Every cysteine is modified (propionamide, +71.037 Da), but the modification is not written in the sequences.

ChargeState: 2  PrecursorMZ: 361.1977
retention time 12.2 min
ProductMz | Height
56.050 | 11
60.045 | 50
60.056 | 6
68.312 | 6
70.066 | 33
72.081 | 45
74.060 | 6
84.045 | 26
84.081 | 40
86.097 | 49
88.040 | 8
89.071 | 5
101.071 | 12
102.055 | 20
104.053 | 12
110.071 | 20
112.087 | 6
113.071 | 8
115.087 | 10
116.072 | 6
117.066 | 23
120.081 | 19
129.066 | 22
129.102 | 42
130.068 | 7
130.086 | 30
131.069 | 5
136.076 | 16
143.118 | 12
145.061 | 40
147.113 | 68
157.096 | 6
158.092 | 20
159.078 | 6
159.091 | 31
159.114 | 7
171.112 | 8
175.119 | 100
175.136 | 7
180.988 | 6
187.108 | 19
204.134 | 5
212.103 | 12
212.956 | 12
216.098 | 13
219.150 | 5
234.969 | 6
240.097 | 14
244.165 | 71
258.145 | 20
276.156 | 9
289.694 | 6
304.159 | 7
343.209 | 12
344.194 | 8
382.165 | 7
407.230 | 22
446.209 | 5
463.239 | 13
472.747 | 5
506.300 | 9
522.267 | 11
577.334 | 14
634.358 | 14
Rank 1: SGAVYPK [99%]
Modifications: none
Molecular formula: C33H52N8O10
Calculated mass: 720.3806 Da
Error: +0.3 ppm
Cleavages seen: 6 of 6
Taxon: Bos taurus
Observed mass: 720.381 Da
Stretches of unproven order: none
Peak assignments:
244.17,y2
147.11,y1
60.05,a1
72.08,V immonium
129.10,y1-H2O
84.08,K-NH3 immonium
145.06,b2
70.07,P immonium
130.09,y1-NH3
117.07,a2
407.23,y3
136.08,Y immonium
577.33,y5
634.36,y6
216.10,b3
506.30,y4

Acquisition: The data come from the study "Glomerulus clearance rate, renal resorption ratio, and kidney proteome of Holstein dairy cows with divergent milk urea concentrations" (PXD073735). Taxon: Bos taurus. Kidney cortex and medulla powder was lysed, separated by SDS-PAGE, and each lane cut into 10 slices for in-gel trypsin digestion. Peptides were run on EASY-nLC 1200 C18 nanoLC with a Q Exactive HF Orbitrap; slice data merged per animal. Conditions of this sample: strain: German Holstein; material: kidney cortex and medulla; medium: total mixed ration, 15% crude protein. The proteins were cleaved with trypsin. Spectra from Q Exactive HF.